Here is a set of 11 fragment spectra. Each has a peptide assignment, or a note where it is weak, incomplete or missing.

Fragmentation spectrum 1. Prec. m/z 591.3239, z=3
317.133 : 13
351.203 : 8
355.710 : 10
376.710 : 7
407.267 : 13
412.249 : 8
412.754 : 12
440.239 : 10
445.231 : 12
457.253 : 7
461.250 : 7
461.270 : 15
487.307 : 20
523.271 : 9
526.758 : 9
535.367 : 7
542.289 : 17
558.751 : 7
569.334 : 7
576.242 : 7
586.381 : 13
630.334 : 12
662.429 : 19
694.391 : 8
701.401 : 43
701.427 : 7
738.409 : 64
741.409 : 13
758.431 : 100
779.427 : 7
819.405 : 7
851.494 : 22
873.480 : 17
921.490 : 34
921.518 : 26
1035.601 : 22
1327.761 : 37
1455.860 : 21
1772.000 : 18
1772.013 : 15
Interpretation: no peptide assigned
Measured neutral mass: 1770.950 Da

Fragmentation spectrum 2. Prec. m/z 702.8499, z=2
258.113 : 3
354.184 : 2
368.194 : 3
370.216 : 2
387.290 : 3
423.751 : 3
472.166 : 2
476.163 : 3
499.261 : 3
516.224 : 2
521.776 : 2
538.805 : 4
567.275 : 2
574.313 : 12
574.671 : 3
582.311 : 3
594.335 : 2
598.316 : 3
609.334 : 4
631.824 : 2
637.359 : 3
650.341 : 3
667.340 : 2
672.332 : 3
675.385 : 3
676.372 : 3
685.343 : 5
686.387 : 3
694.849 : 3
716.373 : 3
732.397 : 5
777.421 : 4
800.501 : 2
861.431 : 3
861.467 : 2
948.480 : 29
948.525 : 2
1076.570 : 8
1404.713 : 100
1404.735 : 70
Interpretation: AADAKSETEDIVR
Confidence in the match: firm
Competing matches: none close
Calculated monoisotopic mass: 1403.6892 Da
Share of listed intensity explained: 52%
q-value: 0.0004
Measured neutral mass: 1403.685 Da
Marked peaks:
258.11 b3
574.31 y10 2+
631.82 y11 2+
667.34 y12 2+
732.40 y6
861.43 y7
948.48 y8
1076.57 y9
1404.71 precursor

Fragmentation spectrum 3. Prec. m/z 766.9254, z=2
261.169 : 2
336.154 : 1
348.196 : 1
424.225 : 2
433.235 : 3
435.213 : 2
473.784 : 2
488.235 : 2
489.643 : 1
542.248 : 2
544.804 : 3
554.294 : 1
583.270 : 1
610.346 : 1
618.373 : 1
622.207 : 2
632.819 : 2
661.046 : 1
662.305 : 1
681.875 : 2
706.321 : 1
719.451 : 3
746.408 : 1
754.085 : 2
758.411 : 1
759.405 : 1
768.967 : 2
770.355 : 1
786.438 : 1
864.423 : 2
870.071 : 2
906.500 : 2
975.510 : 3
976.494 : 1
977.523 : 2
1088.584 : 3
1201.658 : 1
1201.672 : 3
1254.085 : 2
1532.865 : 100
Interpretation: (+57.02)-IRDLYEQLIANK
Confidence in the match: speculative
Competing matches: none close
Measured neutral mass: 1531.836 Da
Marked peaks:
424.23 b6 2+
681.88 y11 2+
758.41 precursor-NH3 2+
1088.58 b8
1201.66 b9

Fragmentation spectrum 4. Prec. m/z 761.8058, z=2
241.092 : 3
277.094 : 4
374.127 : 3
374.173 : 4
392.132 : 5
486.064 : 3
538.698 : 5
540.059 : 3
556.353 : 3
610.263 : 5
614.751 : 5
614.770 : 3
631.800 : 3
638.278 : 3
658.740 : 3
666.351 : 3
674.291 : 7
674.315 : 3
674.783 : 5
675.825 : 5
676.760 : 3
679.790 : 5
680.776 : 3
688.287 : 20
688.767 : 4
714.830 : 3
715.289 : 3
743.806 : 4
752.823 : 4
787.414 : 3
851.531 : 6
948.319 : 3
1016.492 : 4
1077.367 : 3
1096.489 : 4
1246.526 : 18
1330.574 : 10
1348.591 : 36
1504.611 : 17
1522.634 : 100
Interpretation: (+57.02)-LKKEDDDDDDEE
Confidence in the match: speculative
Competing matches: none close
Measured neutral mass: 1521.597 Da
Marked peaks:
374.13 y3-H2O
392.13 y3
556.35 b4
676.76 y11 2+
688.29 b11 2+
1246.53 b10

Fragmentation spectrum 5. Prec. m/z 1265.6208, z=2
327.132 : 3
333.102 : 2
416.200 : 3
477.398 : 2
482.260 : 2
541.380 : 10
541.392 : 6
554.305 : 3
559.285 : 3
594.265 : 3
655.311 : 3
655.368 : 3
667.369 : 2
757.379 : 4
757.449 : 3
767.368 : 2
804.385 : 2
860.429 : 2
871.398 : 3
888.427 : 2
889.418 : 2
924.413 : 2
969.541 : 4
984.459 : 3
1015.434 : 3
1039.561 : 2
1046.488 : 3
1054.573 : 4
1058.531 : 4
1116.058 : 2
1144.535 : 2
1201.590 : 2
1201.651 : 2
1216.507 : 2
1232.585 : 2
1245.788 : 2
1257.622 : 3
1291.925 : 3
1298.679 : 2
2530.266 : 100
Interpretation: MGINPIMMSAGELESGNAGEPAKLI
Confidence in the match: good
Competing matches: none close
Calculated monoisotopic mass: 2529.2277 Da
Share of listed intensity explained: 63%
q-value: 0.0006
Measured neutral mass: 2529.227 Da
Marked peaks:
416.20 b4
541.38 y5
757.38 b7
860.43 a8
871.40 b8-NH3
888.43 b8
969.54 y10
1039.56 y11-NH3
1046.49 b10
2530.27 precursor

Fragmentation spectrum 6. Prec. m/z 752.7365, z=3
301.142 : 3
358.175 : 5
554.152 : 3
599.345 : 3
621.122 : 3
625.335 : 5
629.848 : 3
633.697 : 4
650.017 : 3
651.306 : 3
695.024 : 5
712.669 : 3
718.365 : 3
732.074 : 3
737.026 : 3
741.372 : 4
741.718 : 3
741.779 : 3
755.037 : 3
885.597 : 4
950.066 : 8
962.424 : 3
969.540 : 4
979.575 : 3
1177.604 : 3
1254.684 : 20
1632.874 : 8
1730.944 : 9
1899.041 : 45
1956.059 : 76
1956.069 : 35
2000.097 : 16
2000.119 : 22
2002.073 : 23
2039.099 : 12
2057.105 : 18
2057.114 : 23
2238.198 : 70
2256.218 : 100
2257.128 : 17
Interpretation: AQTPQVYTIPPPREQMSK(+57.02)K
Confidence in the match: speculative
Competing matches: AQTPQVYTIPPPREQM(+57.02)SKK (speculative); AQTPQVYTIPPPRE(+57.02)QMSKK (speculative)
Measured neutral mass: 2255.188 Da
Marked peaks (first sequence):
625.34 b6
1254.68 y10
1730.94 y14
1956.06 y16
2039.10 y17-H2O
2057.11 y17
2256.22 precursor

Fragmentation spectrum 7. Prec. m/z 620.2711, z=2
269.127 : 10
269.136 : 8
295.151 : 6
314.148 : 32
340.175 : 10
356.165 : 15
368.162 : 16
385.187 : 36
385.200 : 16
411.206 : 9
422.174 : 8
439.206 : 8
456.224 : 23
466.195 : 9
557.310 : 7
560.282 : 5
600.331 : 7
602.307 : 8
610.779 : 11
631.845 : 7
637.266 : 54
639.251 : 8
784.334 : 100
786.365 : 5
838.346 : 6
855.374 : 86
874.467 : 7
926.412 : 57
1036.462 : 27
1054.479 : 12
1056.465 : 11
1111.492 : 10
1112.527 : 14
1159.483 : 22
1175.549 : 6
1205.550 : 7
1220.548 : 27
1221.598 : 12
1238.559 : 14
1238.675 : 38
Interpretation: (+57.02)-AGQAAFGNMC(+57.02)R
Confidence in the match: fair
Competing matches: none close
Measured neutral mass: 1238.528 Da
Marked peaks:
314.15 b3
368.16 b4-NH3
385.19 b4
439.21 b5-NH3
456.22 b5
466.20 y3
637.27 y5
784.33 y6
838.35 y7-NH3
855.37 y7
926.41 y8
1054.48 y9
1111.49 y10

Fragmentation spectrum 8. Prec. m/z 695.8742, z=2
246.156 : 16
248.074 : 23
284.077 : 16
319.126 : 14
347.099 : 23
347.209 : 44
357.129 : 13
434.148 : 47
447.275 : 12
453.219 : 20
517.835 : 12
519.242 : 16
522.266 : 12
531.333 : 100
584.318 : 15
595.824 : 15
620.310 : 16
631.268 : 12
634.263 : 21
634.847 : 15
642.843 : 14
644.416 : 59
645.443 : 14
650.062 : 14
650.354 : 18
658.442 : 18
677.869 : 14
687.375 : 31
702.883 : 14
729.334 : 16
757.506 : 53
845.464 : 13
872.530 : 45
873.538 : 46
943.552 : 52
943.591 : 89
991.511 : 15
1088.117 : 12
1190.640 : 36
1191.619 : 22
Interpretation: TVSC(+57.02)ADILALTAR
Confidence in the match: tentative
Competing matches: TVSC(+57.02)ADILTLAAR (speculative)
Measured neutral mass: 1389.734 Da
Marked peaks (first sequence):
246.16 y2
248.07 int. SC(+57.02)
347.21 y3
531.33 y5
595.82 y11 2+
634.26 b6
644.42 y6
687.38 precursor-NH3 2+
729.33 b7-H2O
757.51 y7
872.53 y8
873.54 y8 13C
1190.64 y11

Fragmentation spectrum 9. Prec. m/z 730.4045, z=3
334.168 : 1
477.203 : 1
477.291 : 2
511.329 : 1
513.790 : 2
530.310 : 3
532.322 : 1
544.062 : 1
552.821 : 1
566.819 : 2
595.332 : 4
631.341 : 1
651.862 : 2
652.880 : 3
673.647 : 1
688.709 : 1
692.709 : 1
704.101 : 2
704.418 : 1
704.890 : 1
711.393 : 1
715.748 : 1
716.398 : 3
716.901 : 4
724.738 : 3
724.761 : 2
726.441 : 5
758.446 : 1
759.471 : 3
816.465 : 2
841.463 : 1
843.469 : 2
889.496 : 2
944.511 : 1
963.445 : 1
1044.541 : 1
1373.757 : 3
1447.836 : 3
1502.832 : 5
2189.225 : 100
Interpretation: RPYIPVDK(+57.02)YLEAGTLPTAK
Confidence in the match: speculative
Competing matches: RPYIPVDKYLE(+57.02)AGTLPTAK (speculative)
Measured neutral mass: 2188.192 Da
Marked peaks (first sequence):
511.33 y5-H2O
513.79 b8 2+
530.31 b4
595.33 b9 2+
651.86 b10 2+
716.40 b11 2+
716.90 b11 2+ 13C
724.74 precursor-NH3 3+
726.44 b6
758.45 y8
841.46 b7
1502.83 b12
2189.23 precursor

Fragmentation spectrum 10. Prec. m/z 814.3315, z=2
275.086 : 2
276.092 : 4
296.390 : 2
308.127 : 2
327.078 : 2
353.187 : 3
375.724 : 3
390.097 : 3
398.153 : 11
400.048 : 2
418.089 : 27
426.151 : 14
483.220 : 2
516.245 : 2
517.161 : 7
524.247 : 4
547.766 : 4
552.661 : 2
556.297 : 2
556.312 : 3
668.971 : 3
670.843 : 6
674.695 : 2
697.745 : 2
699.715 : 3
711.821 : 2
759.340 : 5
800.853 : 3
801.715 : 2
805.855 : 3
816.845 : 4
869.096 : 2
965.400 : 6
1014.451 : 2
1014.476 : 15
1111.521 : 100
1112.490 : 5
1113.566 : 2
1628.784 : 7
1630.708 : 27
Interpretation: C(+57.02)N(-17.03)C(+57.02)VPPGTYGNYDK
Confidence in the match: tentative
Competing matches: none close
Measured neutral mass: 1626.648 Da
Marked peaks:
353.19 int. PPGT
390.10 a3
418.09 b3
517.16 b4
759.34 y6
1014.45 y9
1111.52 y10

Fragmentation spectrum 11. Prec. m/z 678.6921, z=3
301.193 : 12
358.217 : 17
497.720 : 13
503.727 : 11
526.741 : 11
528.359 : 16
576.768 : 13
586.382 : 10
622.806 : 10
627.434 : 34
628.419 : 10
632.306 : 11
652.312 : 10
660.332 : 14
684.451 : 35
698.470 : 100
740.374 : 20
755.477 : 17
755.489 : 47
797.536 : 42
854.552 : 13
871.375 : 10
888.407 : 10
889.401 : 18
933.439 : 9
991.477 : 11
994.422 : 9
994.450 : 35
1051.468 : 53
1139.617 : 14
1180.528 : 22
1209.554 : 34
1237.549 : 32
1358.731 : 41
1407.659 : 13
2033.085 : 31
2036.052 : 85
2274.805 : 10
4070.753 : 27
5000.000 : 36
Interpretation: MGSGK(+57.02)GSPEYWVAVVKPGK
Confidence in the match: speculative
Competing matches: (+57.02)-MGSGKGSPEYWVAVVKPGK (speculative); MGSGKGSPE(+57.02)YWVAVVKPGK (speculative); M(+57.02)GSGKGSPEYWVAVVKPGK (speculative)
Measured neutral mass: 2033.054 Da
Marked peaks (first sequence):
301.19 y3
528.36 y5
627.43 y6
698.47 y7
797.54 y8
871.38 b9-NH3
888.41 b9
1051.47 b10
1209.55 a11
1237.55 b11
1407.66 b13

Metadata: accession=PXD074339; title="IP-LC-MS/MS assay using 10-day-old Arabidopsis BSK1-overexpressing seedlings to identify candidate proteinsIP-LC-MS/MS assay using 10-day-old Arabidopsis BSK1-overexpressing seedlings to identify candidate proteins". The sample analysed here came from Arabidopsis thaliana. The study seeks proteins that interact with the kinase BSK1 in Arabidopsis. Recorded for this sample: material: seedlings; time: 10 days; extract: anti-GFP immunoprecipitation. enzyme=trypsin. Mass spectrometer: timsTOF Pro. Fragmentation method: CID.